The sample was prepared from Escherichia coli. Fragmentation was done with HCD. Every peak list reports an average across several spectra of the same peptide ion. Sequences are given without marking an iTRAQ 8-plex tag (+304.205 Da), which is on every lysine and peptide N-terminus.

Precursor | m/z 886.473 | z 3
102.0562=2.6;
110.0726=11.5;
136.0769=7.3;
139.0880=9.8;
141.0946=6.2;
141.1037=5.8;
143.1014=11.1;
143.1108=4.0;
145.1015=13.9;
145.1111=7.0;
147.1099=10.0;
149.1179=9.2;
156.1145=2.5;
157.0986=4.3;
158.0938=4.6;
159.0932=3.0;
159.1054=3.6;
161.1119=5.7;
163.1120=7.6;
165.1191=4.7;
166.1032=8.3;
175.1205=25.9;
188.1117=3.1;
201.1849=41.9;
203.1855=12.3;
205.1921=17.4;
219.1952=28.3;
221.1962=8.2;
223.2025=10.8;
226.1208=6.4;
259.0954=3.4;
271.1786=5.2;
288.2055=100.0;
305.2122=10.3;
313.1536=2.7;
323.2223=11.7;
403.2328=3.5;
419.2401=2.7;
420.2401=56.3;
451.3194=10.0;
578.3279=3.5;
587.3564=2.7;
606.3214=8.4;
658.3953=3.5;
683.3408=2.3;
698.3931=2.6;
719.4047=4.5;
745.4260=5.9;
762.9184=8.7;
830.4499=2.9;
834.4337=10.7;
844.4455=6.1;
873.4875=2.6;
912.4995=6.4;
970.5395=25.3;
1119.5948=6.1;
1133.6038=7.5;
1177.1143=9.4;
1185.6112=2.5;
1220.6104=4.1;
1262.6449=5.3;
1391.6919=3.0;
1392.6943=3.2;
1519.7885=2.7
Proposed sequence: N(deam)WIDKEEYPQSAAIDLR
P(correct): 99%
Not ruled out: none close
Modified residues: deamidation on N1
Calculated monoisotopic mass: 2656.3958 Da
Identified fragments: y2 288.2055, b1 420.2401, y1 175.1205, y9 970.5395, b4 834.4337, tag ion 305.2122, b15-NH3^2 1177.1143, b7^2 762.9184, b2 606.3214, y10 1133.6038, imm(Y) 136.0769, y13^2 912.4995, int PQ 226.1208, b8^2 844.4455, y16^2 1119.5948, y7 745.4260, y11 1262.6449, y2-NH3 271.1786, y1-NH3 158.0938, b3 719.4047, y3 403.2328, a2 578.3279, y6 658.3953, int EE 259.0954, y12 iso1 1392.6943, imm(W) 159.0932, y12 1391.6919, int PQS 313.1536, y5 587.3564, imm(E) 102.0562, y8 873.4875, b6^2 698.3931, b15^2 1185.6112